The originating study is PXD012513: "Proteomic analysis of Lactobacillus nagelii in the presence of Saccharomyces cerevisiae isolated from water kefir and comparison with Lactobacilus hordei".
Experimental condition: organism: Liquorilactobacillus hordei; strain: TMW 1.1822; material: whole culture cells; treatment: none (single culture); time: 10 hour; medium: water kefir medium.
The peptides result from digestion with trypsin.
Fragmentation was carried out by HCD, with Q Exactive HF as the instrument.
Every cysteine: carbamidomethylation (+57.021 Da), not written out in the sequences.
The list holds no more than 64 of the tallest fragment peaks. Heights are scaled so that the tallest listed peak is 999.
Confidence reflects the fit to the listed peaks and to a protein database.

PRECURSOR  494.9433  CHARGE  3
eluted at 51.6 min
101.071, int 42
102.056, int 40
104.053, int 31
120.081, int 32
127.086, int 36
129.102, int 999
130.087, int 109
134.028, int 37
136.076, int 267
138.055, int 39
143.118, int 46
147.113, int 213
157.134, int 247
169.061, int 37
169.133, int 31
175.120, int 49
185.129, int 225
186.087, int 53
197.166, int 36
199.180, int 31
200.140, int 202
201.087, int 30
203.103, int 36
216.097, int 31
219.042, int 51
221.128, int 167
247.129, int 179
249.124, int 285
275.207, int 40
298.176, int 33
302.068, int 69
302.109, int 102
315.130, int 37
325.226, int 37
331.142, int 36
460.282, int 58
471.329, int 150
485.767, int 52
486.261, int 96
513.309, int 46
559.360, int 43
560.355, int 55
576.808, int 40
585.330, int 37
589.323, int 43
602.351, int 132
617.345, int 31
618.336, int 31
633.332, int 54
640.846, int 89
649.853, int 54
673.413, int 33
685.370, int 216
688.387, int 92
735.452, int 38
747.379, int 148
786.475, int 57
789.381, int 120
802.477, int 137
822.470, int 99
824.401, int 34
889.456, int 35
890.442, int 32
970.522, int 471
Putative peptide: IAEAKPANVEEALK [high]
Modified residues: none
Calculated mass: 1481.8090 Da
Precursor error: -0.6 ppm
Bond coverage: 9 of 13
From protein: Elongation factor Ts (tsf, A0A3Q8CM13)
Residues: 100-113
Measured neutral mass: 1481.808 Da
Peak annotations: 102.056 immonium E; 129.102 y1-H2O; 130.087 y1-NH3; 147.113 y1; 157.134 a2; 185.129 b2; 460.282 y4; 485.767 y9 2+; 513.309 b5; 576.808 b11 2+; 585.330 y11 2+; 589.323 y5; 640.846 y12-H2O 2+; 649.853 y12 2+; 685.370 y13 2+; 688.387 y6; 970.522 y9